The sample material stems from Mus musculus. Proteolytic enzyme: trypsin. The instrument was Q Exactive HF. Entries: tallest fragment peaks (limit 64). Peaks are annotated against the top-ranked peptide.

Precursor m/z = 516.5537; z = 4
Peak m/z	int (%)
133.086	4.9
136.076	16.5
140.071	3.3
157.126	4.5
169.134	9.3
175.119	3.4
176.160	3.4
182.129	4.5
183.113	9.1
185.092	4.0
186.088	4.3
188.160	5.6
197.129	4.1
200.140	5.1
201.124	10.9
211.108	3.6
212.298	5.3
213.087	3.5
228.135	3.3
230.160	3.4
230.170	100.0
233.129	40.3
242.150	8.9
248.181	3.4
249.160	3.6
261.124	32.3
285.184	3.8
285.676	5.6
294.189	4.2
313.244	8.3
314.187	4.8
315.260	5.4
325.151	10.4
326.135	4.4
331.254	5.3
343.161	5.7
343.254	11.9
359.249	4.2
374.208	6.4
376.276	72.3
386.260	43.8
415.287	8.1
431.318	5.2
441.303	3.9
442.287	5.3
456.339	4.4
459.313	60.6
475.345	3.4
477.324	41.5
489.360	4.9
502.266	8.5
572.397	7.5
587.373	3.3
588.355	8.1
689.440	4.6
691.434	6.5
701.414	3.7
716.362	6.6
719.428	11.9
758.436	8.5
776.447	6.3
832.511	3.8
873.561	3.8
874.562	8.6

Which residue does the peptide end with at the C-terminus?
Lysine [K].

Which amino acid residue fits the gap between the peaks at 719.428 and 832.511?
The distance between the peaks is 113.083, which fits the residue mass of leucine or isoleucine (L/I), 113.084.

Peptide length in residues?
It contains 15 residues.

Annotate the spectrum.
230.170 (whole tag), 376.276 (y1), 459.313 (b2), 477.324 (y2), 136.076 (immonium Y), 719.428 (b4), 502.266 (int. PYIQ), 758.436 (y6-H2O), 588.355 (y3-NH3), 716.362 (int. PYIQVD), 691.434 (a4), 374.208 (int. PYI), 776.447 (y6), 343.161 (int. QVD), 442.287 (b2-NH3), 431.318 (a2), 294.189 (y3-H2O^2), 359.249 (y1-NH3), 441.303 (b2-H2O), 832.511 (b5), 230.160 (b2^2), 228.135 (int. IGG), 587.373 (y3-H2O)

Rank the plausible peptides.
- TK[+229.1629]PYIQVDIGGGQTK[+229.1629] (0.99)

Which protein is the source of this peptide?
Endoplasmic reticulum chaperone BiP (Hspa5, P20029), residues 125 to 139.

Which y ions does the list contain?
y1, y2 and y6.